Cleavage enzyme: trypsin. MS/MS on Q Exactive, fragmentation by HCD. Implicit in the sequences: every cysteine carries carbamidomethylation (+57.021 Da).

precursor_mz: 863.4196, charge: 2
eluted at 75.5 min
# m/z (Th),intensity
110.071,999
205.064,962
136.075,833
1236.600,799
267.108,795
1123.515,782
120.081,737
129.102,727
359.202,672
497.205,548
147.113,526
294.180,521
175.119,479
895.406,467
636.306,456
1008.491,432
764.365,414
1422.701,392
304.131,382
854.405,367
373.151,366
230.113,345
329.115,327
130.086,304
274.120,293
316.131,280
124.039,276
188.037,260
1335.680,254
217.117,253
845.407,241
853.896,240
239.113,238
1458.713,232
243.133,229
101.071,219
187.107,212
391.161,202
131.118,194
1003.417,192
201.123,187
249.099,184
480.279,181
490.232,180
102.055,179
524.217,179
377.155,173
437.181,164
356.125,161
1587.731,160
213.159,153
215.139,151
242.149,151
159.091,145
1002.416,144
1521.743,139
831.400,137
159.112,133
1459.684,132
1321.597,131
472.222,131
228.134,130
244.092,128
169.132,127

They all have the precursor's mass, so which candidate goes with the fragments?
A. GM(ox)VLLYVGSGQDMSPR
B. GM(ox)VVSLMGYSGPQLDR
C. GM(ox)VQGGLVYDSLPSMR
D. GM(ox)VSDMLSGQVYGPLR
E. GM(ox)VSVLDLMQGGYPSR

(E)

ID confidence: 0.99
Peak assignments: immonium Q 101.071, immonium Y 136.075, internal VS-CO 159.112, y1 175.119, internal VS 187.107, b2 205.064, internal VL 213.159, b3 304.131, y3 359.202, b4-H2O 373.151, b4 391.161, b5-H2O 472.222, b5 490.232, y6 636.306, y7 764.365, precursor-H2O^2+ 854.405, y8 895.406, y9 1008.491, y10 1123.515, y11 1236.600, y12 1335.680, y13 1422.701